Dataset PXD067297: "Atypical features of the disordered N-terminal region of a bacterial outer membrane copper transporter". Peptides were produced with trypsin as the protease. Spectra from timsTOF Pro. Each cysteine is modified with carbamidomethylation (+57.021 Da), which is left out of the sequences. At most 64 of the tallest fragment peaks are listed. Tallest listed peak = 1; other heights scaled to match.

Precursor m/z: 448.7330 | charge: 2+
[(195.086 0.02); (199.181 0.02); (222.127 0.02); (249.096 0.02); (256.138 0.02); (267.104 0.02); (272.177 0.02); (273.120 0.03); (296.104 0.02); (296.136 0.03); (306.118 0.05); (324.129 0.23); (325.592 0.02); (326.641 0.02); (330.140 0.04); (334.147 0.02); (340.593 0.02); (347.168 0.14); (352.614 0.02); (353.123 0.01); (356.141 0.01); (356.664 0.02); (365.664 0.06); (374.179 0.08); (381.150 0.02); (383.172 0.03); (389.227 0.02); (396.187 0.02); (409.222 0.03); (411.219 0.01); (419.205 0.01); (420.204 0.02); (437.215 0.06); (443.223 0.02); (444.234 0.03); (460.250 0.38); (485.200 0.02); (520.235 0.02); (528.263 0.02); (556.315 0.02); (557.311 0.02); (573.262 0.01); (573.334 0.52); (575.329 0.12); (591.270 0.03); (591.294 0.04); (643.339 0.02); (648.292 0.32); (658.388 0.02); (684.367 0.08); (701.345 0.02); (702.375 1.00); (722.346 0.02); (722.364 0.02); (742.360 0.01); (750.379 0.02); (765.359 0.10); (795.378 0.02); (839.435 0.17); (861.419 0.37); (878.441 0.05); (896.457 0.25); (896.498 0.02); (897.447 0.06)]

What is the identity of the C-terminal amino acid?
Arginine, R.

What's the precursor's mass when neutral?
With 1.00728 as the proton mass, (m/z − 1.00728) × 2 = 895.451 Da.

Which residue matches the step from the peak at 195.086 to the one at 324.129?
Difference 129.043, in line with glutamate (E) (residue mass 129.043).

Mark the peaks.
347.168 is y3, 460.250 is y4, 573.334 is y5, 702.375 is y6, 839.435 is y7, 195.086 is b2, 324.129 is b3, 437.215 is b4, 722.346 is b7, 273.120 is y2-17, 330.140 is y3-17, 443.223 is y4-17, 556.315 is y5-17, 684.367 is y6-18, 411.219 is y7-18(2+), 306.118 is b3-18, 419.205 is b4-18, 296.136 is a3, 409.222 is a4, 896.457 is p

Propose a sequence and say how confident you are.
GHEIIGDR [99%]

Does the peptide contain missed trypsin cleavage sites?
Missed sites: 0.

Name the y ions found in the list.
y3, y4, y5, y6 and y7.

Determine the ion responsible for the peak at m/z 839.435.
Identity of m/z 839.435: y7 - the last 7 residues (HEIIGDR), charge 1+.